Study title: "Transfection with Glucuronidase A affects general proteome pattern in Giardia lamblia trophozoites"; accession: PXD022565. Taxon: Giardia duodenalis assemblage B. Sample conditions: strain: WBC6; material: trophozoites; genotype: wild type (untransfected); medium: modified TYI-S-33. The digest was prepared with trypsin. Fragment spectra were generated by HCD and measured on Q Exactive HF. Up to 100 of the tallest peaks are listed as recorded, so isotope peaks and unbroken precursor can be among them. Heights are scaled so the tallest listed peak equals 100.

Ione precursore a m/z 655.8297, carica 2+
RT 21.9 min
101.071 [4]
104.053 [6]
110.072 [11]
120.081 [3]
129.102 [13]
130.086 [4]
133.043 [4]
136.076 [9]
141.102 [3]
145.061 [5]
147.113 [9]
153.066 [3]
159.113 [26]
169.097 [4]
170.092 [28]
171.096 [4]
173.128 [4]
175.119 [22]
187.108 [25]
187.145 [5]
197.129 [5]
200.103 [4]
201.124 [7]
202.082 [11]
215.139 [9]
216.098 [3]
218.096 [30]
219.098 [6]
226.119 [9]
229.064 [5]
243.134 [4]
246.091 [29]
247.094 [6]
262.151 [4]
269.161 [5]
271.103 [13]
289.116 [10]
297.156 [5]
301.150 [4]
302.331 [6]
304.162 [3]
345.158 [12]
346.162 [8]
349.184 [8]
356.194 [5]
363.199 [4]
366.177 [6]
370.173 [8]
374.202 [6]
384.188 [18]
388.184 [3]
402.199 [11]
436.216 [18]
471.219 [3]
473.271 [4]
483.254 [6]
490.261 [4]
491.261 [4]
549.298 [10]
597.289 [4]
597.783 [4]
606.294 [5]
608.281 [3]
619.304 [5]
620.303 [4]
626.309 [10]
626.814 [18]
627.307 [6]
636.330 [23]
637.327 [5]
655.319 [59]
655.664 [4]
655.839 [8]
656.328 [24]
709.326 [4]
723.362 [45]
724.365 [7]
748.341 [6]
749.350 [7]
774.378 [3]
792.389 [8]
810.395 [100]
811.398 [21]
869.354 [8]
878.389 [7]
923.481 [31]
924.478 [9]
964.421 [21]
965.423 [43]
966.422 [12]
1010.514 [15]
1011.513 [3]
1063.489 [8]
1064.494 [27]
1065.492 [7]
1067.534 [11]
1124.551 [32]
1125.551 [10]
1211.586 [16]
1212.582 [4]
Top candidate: VSGGSLSSSLSSSR - near certain
Chemical formula: C51H91N17O23
Error: -1.9 ppm
Share of listed intensity explained: 47%
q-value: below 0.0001
Stretches of unproven order: none
Peak labels: 145.061 int(SG), 159.113 a2, 169.097 b2-H2O, 173.128 int(SL-CO), 175.119 y1, 187.108 b2, 201.124 int(SL), 202.082 int(SGG), 226.119 b3-H2O, 262.151 y2, 289.116 int(SGGS), 301.150 b4, 349.184 y3, 370.173 b5-H2O, 388.184 b5, 436.216 y4, 483.254 b6-H2O, 549.298 y5, 597.289 y13-H2O++, 597.783 y13-NH3++, 606.294 y13++, 619.304 y6-NH3, 620.303 y6-NH3 iso1, 636.330 y6, 723.362 y7, 724.365 y7 iso1, 792.389 y8-H2O, 810.395 y8, 811.398 y8 iso1, 923.481 y9, 924.478 y9 iso1, 1010.514 y10, 1011.513 y10 iso1, 1067.534 y11, 1124.551 y12, 1125.551 y12 iso1, 1211.586 y13, 1212.582 y13 iso1
Likely also present: NMVSEEESVER (2+), giving 246.091 b2, 304.162 y2, 345.158 b3, 490.261 y4, 964.421 y8, 1063.489 y9